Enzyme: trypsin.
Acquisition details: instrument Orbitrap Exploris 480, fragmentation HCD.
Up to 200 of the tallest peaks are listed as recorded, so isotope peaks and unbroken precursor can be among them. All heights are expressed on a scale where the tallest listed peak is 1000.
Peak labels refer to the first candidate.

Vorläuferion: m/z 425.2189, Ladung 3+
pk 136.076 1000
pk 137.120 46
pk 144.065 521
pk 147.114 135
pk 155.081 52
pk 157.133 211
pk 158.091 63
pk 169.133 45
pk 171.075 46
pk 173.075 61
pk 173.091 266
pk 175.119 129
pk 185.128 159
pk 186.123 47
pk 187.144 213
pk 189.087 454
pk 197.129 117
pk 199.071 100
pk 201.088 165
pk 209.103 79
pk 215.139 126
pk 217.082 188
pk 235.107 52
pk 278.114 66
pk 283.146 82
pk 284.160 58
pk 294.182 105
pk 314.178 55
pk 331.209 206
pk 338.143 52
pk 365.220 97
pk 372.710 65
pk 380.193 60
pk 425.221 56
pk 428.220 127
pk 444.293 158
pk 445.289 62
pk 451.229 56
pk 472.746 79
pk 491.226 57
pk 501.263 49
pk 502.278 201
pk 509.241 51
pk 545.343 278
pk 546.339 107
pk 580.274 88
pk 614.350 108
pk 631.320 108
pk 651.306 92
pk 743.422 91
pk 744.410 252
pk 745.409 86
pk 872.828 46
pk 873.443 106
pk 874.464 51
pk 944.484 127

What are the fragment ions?
147.11: y1 +K, 294.18: y2 +F, 365.22: y3 +A, 502.28: y4 +H, 631.32: y5 +E, 744.41: y6 +L, 372.71: y6²⁺, 873.44: y7 +E, 944.48: y8 +A, 472.75: y8²⁺, 217.08: b2 +DT, 428.22: y7-H2O²⁺, 199.07: b2-H2O, 189.09: a2, 425.22: precursor³⁺, 380.19: int. LEH, 451.23: int. LEHA, 745.41: y6+i

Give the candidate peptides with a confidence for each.
1) DTLAELEHAFK, 99%

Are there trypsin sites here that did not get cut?
It has none.